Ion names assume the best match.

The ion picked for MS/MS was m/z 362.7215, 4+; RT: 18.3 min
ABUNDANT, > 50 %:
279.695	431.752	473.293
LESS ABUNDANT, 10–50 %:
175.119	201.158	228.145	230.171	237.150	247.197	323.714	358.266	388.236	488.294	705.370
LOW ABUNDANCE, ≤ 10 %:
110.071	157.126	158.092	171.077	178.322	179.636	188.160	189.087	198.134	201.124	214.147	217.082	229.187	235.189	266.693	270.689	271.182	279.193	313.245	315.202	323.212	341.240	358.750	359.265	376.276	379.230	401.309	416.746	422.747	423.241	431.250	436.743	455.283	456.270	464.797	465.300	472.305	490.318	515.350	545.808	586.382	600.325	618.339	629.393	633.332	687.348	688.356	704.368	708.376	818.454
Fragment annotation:
y_1 +R 175.119
y_2²⁺ +K[TMT6plex] 266.693
y_3²⁺ +N 323.714
y_4²⁺ +E 388.236
y_5²⁺ +S 431.752
y_6²⁺ +I 488.294
y_7²⁺ +D 545.808
b_1 +[TMT6plex]-K 358.266
b_1²⁺ 179.636
b_2 +D 473.293
b_2²⁺ 237.150
b_3 +I 586.382
y_1-NH3 158.092
y_2-NH3 515.350
y_3-NH3 629.393
y_3-NH3²⁺ 315.202
y_4-H2O²⁺ 379.230
y_5-H2O²⁺ 422.747
y_5-NH3²⁺ 423.241
b_2-H2O 455.283
b_2-NH3 456.270
b_2-H2O²⁺ 228.145
SE-CO internal 189.087
IS internal 201.124
SE internal 217.082
intact tag 230.171
Top hit: [TMT6plex]-KDISENK[TMT6plex]R
Estimated probability: 55%
Could also be: K[TMT6plex]DISENK[TMT6plex]R 45%
These differ only in where the modification sits.
Neutral mass: 1446.857 Da

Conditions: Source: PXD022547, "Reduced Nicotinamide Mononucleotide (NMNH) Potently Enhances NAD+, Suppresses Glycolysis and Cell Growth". The sample comes from Homo sapiens. Recorded for this sample: material: cultured cells. The sample was digested using trypsin. Instrument: Orbitrap Fusion Lumos, HCD.